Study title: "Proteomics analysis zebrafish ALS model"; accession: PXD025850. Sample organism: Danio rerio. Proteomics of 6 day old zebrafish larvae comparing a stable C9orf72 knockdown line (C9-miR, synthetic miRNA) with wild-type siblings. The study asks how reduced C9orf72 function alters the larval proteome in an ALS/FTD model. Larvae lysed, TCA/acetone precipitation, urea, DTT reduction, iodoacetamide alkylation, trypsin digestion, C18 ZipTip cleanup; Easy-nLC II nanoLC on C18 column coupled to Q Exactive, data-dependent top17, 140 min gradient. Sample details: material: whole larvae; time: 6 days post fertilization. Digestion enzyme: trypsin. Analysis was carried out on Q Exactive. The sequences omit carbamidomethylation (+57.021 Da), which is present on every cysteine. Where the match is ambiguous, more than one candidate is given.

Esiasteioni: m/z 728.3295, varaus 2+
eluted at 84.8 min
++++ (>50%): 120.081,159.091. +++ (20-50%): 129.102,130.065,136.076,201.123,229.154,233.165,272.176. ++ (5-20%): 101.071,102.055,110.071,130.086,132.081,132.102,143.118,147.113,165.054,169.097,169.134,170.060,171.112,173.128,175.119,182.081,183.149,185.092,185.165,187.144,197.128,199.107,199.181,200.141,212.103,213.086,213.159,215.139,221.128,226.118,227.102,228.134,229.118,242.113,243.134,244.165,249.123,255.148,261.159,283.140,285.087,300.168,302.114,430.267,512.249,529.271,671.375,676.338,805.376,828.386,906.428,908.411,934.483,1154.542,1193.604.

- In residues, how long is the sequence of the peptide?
  Its length is 11 residues.

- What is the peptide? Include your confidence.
  - WDTFTEFPQER (prob. 99%)

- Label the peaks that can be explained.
  120.081 imm(F), 159.091 imm(W), 529.271 y4, 676.338 y5, 906.428 y7, 175.119 y1, 101.071 imm(Q), 102.055 imm(E), 302.114 b2, 805.376 y6, 1154.542 y9, 512.249 y4-17

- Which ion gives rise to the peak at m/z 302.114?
  The peak at m/z 302.114 is assigned to b2, which represents the first 2 residues (WD), charge 1+.

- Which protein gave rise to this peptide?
  Kelch-like protein 41b (klhl41b, F1QEG2), residues 521 to 531.

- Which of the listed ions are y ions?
  y1, y4, y5, y6, y7 and y9.

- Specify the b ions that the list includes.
  b2.